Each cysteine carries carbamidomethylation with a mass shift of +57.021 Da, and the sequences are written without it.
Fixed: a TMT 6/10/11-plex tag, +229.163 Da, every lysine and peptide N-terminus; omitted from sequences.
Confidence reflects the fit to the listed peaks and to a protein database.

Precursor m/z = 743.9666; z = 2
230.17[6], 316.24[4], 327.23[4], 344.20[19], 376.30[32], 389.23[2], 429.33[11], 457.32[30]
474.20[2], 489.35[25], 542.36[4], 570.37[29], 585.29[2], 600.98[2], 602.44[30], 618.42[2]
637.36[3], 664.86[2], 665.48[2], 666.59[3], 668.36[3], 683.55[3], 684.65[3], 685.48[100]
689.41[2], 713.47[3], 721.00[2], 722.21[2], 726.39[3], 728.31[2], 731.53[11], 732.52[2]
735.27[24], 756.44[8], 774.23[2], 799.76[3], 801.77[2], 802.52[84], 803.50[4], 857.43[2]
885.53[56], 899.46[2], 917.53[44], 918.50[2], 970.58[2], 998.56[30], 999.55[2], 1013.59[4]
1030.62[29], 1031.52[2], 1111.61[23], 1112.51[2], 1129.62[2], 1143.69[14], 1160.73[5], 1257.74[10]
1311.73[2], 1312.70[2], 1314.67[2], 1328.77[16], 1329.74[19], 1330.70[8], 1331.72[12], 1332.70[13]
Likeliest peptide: NLIDAEIIK [almost certain]
PTMs: only the fixed ones | Mass error: +1.0 ppm | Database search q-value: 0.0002
Peak labels: y(1) 376.30, y(2) 489.35, y(3) 602.44, y(4) 731.53, y(5) 802.52, y(6) 917.53, y(7) 1030.62, y(8) 1143.69, b(1) 344.20, b(2) 457.32, b(3) 570.37, b(4) 685.48, b(5) 756.44, b(6) 885.53, b(7) 998.56, b(8) 1111.61, y(4)-H2O 713.47, y(7)-NH3 1013.59, b(4)-NH3 668.36, a(1) 316.24, a(2) 429.33, a(3) 542.36, a(6) 857.43, precursor-H2O^2 735.27, y(4) isotope 732.52, y(5) isotope 803.50, y(6) isotope 918.50, b(7) isotope 999.55, y(7) isotope 1031.52, b(8) isotope 1112.51

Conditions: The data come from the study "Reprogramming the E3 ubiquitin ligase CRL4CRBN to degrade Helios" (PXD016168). The sample derives from Homo sapiens. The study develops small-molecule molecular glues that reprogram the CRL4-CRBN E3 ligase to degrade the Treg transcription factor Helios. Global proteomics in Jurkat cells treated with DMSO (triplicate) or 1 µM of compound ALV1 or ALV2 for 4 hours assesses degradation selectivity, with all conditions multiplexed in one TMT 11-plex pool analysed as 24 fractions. Conditions of this sample: run type: fraction series; strain: Jurkat; material: cells; health: T-cell acute lymphoblastic leukemia cell line; time: 4 hours; tmt channels: vehicle (DMSO) x3, ALV1 1 µM, ALV2 1 µM; fraction: 1. The enzyme used for digestion was trypsin. For these measurements the instrument was Orbitrap Fusion Lumos and fragmentation was done by CID. Fragment tolerance: 0.5 m/z.